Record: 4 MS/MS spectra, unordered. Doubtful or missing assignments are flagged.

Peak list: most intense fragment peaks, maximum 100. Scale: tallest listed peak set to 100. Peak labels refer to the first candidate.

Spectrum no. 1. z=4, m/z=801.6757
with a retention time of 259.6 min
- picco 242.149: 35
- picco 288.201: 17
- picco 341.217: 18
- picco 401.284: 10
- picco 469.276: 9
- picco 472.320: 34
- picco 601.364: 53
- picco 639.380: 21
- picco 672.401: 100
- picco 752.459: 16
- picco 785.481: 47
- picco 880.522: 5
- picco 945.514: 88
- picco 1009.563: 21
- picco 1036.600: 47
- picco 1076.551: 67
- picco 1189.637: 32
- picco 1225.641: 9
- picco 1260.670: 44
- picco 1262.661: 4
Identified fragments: 288.201 (y2 +LR), 401.284 (y3 +L), 472.320 (y4 +A), 601.364 (y5 +E), 672.401 (y6 +A), 785.481 (y7 +L), 945.514 (y8 +C[Carbamidomethyl]), 1076.551 (y9 +M), 1189.637 (y10 +L), 1260.670 (y11 +A), 242.149 (b3 +AGI), 341.217 (b4 +V), 469.276 (b5 +Q), 639.380 (b7 +GL), 752.459 (b8 +L), 880.522 (b9 +Q), 1009.563 (b10 +E), 1225.641 (b12-H2O)
ID: AGIVQGLLQEFSLSSQEGVALMC[Carbamidomethyl]LAEALLR
Estimated probability: 99%
Modified residues: carbamidomethylation on C23 | Species: Pseudomonas putida

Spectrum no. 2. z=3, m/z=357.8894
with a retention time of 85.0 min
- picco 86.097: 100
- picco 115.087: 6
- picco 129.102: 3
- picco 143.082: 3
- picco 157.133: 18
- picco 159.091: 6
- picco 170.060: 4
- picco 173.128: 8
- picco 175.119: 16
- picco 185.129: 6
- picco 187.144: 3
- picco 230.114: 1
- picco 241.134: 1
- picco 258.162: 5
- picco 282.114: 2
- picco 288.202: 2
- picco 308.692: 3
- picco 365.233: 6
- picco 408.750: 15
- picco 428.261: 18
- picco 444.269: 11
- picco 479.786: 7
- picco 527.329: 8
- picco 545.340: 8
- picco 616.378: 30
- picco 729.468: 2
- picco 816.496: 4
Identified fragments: 175.119 (y1 +R), 288.202 (y2 +L), 545.340 (y4 +EK), 616.378 (y5 +A), 308.692 (y5++), 729.468 (y6 +I), 365.233 (y6++), 816.496 (y7 +S), 408.750 (y7++), 444.269 (y8++ +A), 479.786 (y9++ +A), 185.129 (b2 +LA), 527.329 (y4-H2O), 157.133 (a2), 115.087 (internal-AA-CO), 143.082 (internal-AA), 230.114 (internal-AAS), 86.097 (L/I immonium)
ID: LAASIAEKLR
Estimated probability: 99%
Modified residues: none | Species: Pseudomonas putida

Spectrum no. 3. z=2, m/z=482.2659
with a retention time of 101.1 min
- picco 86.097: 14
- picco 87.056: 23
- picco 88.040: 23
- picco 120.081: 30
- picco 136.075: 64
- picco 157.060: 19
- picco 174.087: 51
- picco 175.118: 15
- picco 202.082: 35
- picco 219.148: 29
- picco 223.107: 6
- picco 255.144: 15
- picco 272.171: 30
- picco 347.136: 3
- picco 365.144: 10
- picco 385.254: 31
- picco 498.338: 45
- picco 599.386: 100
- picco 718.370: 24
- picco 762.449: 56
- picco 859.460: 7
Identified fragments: 175.118 (y1 +R), 272.171 (y2 +P), 385.254 (y3 +L), 498.338 (y4 +I), 599.386 (y5 +T), 762.449 (y6 +Y), 202.082 (b2 +NS), 365.144 (b3 +Y), 255.144 (y2-NH3), 347.136 (b3-H2O), 87.056 (a1), 174.087 (a2), 86.097 (L/I immonium), 136.075 (Y immonium)
ID: NSYTILPR
Estimated probability: 50%
Next best: NSYTLLPR, 50%

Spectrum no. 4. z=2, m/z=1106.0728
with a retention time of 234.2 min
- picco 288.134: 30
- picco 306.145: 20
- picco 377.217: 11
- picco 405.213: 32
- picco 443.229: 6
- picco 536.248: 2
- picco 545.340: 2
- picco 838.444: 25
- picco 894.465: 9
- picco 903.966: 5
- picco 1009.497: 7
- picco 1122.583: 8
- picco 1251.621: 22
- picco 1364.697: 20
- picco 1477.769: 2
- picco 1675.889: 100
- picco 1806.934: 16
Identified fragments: 545.340 (y4), 894.465 (y7 +SFD), 1009.497 (y8 +D), 1122.583 (y9 +L), 1251.621 (y10 +E), 1364.697 (y11 +I), 1477.769 (y12 +L), 1675.889 (y14 +PT), 838.444 (y14++), 1806.934 (y15 +M), 903.966 (y15++), 306.145 (b3 +GTF), 405.213 (b4 +V), 536.248 (b5 +M), 288.134 (b3-H2O), 377.217 (a4), 443.229 (internal-MPTL)
ID: GTFVMPTLIELDSFDELKR
Estimated probability: 99%
Modified residues: none | Species: Pseudomonas putida

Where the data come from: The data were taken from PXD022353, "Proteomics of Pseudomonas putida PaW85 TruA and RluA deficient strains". The material is from Pseudomonas putida KT2440. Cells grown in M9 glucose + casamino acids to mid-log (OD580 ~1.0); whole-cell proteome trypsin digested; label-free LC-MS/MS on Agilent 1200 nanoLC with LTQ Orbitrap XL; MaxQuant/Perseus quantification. Enzyme: trypsin. Data acquired on LTQ Orbitrap XL.